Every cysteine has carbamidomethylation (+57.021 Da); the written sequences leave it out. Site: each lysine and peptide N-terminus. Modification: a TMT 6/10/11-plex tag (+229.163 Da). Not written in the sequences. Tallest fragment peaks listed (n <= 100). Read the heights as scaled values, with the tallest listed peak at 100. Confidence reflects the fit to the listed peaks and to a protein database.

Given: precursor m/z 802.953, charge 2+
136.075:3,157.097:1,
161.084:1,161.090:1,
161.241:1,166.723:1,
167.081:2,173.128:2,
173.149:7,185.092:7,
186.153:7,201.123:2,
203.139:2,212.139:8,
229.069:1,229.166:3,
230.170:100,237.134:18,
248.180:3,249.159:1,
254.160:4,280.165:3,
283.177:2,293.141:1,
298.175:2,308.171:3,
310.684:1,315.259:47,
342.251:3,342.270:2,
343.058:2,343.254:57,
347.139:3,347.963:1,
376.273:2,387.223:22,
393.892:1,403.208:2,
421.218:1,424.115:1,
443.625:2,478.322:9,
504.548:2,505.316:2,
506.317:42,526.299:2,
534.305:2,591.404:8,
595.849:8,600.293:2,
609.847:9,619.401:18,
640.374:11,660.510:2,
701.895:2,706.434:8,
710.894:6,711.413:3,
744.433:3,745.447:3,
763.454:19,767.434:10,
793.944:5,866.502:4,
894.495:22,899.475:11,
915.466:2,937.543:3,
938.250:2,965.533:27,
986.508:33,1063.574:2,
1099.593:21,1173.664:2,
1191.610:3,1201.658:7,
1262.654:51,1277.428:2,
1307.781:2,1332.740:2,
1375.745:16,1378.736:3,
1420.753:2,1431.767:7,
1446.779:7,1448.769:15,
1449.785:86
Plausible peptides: {"IYISGMAPRPSLA": 0.99}
Chemical formula: C70[13C]4H122N17[15N]O19S | Share of listed intensity explained: 68% | From protein: Vitronectin (VTN, P04004) | Location: 354-366 | Taxon: Homo sapiens | Peptide ends: one end was not made by the enzyme | Residues the ladder does not order: P8-R9, P10-S11, L12-A13
Explained peaks: Imm-Y (136.075), internal-PS-CO (157.097), internal-PS-H2O (167.081), internal-IS-CO (173.128), internal-PS (185.092), internal-IS (201.123), y2 (203.139), whole tag (230.170), internal-PR (254.160), internal-PSL-H2O (280.165), internal-PSL (298.175), a1 (315.259), b1 (343.254), internal-SGMA (347.139), y4 (387.223), a2 (478.322), b2 (506.317), y5-NH3 (526.299), a3 (591.404), b9++ (609.847), b3 (619.401), y6 (640.374), b11++ (701.895), b4 (706.434), y7 (711.413), b5-H2O (745.447), b5 (763.454), parent-H2O++ (793.944), a6 (866.502), b6 (894.495), y9 (899.475), a7 (937.543), b7 (965.533), y10 (986.508), y11 (1099.593), b9-NH3 (1201.658), y12 (1262.654)

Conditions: Sample: Homo sapiens. Recorded for this sample: material: lung tissue; clinical group: never-smoker lung adenocarcinoma without EGFR or ALK alteration; extract: tryptic peptides, high-pH reversed-phase fraction, global proteome; fraction: 24. Digestion of the proteins employed trypsin. The mass spectrometer used was Q Exactive, with HCD as the fragmentation method.